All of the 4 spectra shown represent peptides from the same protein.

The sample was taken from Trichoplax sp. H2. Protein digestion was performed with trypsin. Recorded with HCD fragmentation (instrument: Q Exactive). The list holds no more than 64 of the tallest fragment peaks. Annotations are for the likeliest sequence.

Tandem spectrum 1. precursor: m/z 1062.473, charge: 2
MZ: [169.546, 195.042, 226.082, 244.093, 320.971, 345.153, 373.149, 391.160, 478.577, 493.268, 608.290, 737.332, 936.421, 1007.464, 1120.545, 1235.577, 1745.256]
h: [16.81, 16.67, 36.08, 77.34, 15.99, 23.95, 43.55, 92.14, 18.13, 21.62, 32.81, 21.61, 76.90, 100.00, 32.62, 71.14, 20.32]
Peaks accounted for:
mz,ion
493.268,y5
608.290,y6
737.332,y7
936.421,y9
1007.464,y10
1120.545,y11
1235.577,y12
244.093,b2
391.160,b3
226.082,b2-H2O
373.149,b3-H2O
Hits:
#1 ENFFSTYDIAAQEDTTGSK (confidence 99%)

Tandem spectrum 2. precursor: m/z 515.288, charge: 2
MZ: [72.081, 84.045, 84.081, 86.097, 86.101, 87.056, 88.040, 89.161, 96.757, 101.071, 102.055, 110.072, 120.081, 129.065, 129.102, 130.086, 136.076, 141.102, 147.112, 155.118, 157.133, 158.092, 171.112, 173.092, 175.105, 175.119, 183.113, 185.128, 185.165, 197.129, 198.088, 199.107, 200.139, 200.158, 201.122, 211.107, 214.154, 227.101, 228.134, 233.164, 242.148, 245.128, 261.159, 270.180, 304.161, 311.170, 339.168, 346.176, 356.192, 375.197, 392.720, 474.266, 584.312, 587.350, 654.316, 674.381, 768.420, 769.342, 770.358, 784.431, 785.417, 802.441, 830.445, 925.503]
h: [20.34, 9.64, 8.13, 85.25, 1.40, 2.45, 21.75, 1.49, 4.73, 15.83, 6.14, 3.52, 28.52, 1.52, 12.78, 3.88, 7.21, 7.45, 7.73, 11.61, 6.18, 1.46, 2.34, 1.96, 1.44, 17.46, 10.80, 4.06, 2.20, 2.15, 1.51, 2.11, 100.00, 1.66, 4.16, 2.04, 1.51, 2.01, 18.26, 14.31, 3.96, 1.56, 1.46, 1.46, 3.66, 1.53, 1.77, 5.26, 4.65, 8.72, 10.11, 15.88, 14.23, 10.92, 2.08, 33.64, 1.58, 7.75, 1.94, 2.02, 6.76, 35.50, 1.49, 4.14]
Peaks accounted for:
mz,ion
175.119,y1
304.161,y2
375.197,y3
474.266,y4
587.350,y5
674.381,y6
802.441,y7
228.134,b2
356.192,b3
158.092,y1-NH3
784.431,y7-H2O
785.417,y7-NH3
392.720,y7-H2O²⁺
211.107,b2-NH3
339.168,b3-NH3
87.056,a1
200.139,a2
171.112,internal VA
183.113,internal SI-H2O
201.122,internal SI
214.154,internal IQ-CO
242.148,internal IQ
72.081,immonium V
84.045,immonium E-H2O
86.097,immonium L/I
101.071,immonium Q
102.055,immonium E
Hits:
#1 NIQSIVAER (confidence 99%)

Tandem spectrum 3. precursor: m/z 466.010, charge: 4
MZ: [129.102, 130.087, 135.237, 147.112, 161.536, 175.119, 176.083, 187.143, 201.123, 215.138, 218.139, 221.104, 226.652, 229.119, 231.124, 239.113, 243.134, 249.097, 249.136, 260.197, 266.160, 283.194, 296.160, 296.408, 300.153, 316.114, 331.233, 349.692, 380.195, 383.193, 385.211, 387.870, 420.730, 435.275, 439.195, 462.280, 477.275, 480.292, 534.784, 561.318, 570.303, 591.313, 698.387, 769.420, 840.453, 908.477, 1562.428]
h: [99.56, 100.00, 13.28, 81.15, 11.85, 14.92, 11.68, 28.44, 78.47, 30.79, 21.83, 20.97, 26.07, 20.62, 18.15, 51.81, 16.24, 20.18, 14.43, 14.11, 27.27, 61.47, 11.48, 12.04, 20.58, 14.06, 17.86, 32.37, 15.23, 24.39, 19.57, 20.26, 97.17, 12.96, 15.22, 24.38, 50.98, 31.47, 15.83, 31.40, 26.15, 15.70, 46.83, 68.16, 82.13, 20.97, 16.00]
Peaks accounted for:
mz,ion
147.112,y1
260.197,y2
331.233,y3
561.318,y5
698.387,y6
349.692,y6²⁺
769.420,y7
385.211,y7²⁺
840.453,y8
420.730,y8²⁺
477.275,y9²⁺
534.784,y10²⁺
570.303,y11²⁺
266.160,b2
480.292,b4
908.477,b8
129.102,y1-H2O
130.087,y1-NH3
249.136,b2-NH3
462.280,b4-H2O
187.143,internal TL-CO
201.123,internal DI-CO
215.138,internal TL
221.104,internal HT-H2O
229.119,internal DI
239.113,internal HT
243.134,internal LE
300.153,internal ADI
316.114,internal EAD
439.195,internal AHTE
Hits:
#1 KHTLLEADIAAHTEALK (confidence 99%)

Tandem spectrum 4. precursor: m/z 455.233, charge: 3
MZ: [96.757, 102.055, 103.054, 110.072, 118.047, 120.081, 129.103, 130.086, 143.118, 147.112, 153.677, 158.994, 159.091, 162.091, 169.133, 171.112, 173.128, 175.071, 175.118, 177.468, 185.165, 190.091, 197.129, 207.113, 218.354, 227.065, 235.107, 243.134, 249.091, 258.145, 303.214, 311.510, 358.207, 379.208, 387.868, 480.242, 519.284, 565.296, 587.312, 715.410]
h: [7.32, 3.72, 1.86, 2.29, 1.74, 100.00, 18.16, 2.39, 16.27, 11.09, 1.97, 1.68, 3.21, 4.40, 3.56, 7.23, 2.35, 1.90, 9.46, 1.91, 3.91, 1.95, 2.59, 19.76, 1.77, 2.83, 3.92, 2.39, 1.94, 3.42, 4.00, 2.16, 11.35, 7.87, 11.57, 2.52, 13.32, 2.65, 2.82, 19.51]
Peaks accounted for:
mz,ion
147.112,y1
303.214,y2
519.284,y4
715.410,y6
358.207,y6²⁺
480.242,y8²⁺
565.296,y10²⁺
235.107,b2
129.103,y1-H2O
130.086,y1-NH3
207.113,a2
143.118,internal GL-CO
169.133,internal PV-CO
171.112,internal GL
197.129,internal PV
243.134,internal LE
258.145,internal SGL
102.055,immonium E
120.081,immonium F
Hits:
#1 FSGLEDPVSERK (confidence 99%)

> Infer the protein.
SH3 domain-containing protein (TRIADDRAFT_59818, B3S6I6, Trichoplax adhaerens).